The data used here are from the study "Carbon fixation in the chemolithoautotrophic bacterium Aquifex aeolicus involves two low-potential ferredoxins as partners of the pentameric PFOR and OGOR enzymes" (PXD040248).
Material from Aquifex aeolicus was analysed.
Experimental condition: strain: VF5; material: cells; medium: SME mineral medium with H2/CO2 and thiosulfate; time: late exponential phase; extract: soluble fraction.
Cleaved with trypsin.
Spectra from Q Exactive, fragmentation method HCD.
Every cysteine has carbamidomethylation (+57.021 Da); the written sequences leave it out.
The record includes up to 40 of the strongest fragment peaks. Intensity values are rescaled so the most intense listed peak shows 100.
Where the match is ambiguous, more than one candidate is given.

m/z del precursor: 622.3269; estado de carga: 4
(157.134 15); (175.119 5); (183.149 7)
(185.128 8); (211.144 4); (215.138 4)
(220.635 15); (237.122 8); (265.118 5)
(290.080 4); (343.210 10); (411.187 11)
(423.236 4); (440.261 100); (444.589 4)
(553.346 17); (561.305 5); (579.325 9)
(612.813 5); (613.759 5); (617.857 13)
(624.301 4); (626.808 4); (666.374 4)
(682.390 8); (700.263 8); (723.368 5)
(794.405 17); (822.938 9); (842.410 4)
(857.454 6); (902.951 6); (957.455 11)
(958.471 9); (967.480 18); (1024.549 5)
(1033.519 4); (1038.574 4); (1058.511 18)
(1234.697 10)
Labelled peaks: y1 = 175.119, y3 = 343.210, y4 = 440.261, y4^2+ = 220.635, y5 = 553.346, y6 = 682.390, y7 = 842.410, y8 = 957.455, y9 = 1058.511, y11^2+ = 626.808, b2 = 211.144, b5 = 579.325, b9 = 1038.574, b11 = 1234.697, b11^2+ = 617.857, b12^2+ = 666.374, b12^3+ = 444.589, b15^2+ = 822.938, b16^2+ = 902.951, b17^2+ = 967.480, y4-17 = 423.236, b17-18^2+ = 958.471, a2 = 183.149, CE internal = 290.080, PPTD internal = 411.187, PPTDCE internal = 700.263
Plausible peptides:
  LPPRDPYKAPVPPTDCEIPPAR (99%)
Mods: only the fixed ones
Error: -0.1 ppm
Share of listed intensity explained: 77%
Bond coverage: 13 of 21
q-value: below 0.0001
Residues whose order the peaks leave open: L1-P2, P3-D5, P6-A9, P10-V11, P20-A21